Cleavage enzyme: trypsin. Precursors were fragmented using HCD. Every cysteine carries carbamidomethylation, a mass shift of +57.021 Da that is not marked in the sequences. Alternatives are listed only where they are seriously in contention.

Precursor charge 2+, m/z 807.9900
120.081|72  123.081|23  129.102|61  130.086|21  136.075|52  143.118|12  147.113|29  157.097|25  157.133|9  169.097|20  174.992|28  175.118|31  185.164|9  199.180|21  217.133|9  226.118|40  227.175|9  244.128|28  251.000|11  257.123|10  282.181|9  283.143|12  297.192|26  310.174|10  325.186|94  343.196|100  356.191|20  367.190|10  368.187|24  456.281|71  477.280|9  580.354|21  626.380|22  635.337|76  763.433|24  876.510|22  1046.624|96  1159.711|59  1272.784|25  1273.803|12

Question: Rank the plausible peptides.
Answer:
1. (carb)-LSVILGLLKPDLYK | 0.99

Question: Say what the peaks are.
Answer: 343.20 (b3) | 1046.62 (y9) | 325.19 (b3-H2O) | 635.34 (y5) | 456.28 (b4) | 129.10 (a1) | 1159.71 (y10) | 136.08 (imm Y) | 226.12 (b2-H2O) | 147.11 (y1) | 244.13 (b2) | 157.10 (b1) | 1272.78 (y11) | 763.43 (y6) | 876.51 (y7) | 626.38 (b6) | 130.09 (y1-NH3) | 580.35 (y10 2+) | 199.18 (int(IL-CO)) | 310.17 (y2) | 227.18 (int(IL))

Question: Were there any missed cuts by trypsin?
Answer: It has none.

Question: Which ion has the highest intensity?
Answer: Identity of m/z 343.196: b3 - the first 3 residues (LSV), charge 1+.

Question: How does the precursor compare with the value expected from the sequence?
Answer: Computed m/z 807.9951, giving -6.3 ppm error.

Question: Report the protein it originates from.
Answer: TELO2-interacting protein 2 (TTI2, Q6NXR4), residues 203 to 216.